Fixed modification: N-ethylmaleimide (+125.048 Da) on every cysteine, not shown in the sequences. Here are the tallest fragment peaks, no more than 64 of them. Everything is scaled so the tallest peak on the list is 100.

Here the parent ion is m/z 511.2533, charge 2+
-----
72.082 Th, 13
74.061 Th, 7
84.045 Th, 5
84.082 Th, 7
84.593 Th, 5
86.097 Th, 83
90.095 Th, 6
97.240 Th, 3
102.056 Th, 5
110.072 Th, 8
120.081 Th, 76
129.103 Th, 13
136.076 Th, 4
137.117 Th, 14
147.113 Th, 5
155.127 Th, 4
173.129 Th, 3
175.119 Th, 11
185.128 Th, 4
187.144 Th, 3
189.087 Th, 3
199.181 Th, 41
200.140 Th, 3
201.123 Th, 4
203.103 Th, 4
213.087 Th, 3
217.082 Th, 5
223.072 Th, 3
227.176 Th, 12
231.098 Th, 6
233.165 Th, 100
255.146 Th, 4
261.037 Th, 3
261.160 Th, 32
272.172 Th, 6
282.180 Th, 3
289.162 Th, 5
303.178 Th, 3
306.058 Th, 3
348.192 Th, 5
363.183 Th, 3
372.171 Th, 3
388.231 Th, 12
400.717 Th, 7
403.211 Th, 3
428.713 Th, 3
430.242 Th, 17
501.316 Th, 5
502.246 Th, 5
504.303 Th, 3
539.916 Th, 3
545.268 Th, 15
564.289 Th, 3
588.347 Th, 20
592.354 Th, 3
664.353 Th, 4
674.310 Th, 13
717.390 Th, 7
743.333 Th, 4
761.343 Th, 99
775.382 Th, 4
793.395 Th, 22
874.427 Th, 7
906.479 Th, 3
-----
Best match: FLSEDSAPR
How sure: 99%
Other possibilities: none close
Chemical formula: C44H68N12O16
Calculated monoisotopic mass: 1020.4876 Da
Precursor mass error: +4.3 ppm
Explained intensity: 64%
Backbone bonds with an ion: 7 of 8
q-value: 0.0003
Source protein: LD15323p (Snx17, Q9VL28)
Residues: 442-450
Organism: Drosophila melanogaster
Neutral mass: 1020.492 Da
Order not fixed by the main ion series: S6-A7
Annotated peaks: 175.119: y1, 272.172: y2, 430.242: y4, 545.268: y5, 674.310: y6, 761.343: y7, 874.427: y8, 261.160: b2, 348.192: b3, 255.146: y2-NH3, 743.333: y7-H2O, 372.171: y7-H2O^2+, 428.713: y8-H2O^2+, 233.165: a2, 502.246: precursor-H2O^2+, 173.129: internal LS-CO, 189.087: internal SE-CO, 201.123: internal LS, 217.082: internal SE, 84.045: immonium E-H2O, 86.097: immonium L/I, 102.056: immonium E, 120.081: immonium F

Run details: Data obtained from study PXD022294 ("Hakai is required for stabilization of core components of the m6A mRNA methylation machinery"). This sample is of Drosophila melanogaster origin. Sample details: strain: S2R+; material: cells; silac mix: Hakai knockdown (heavy) vs lacZ control knockdown (light), forward. Enzymatic digestion was performed using trypsin. The measurements used Q Exactive Plus as the mass spectrometer and HCD for fragmentation.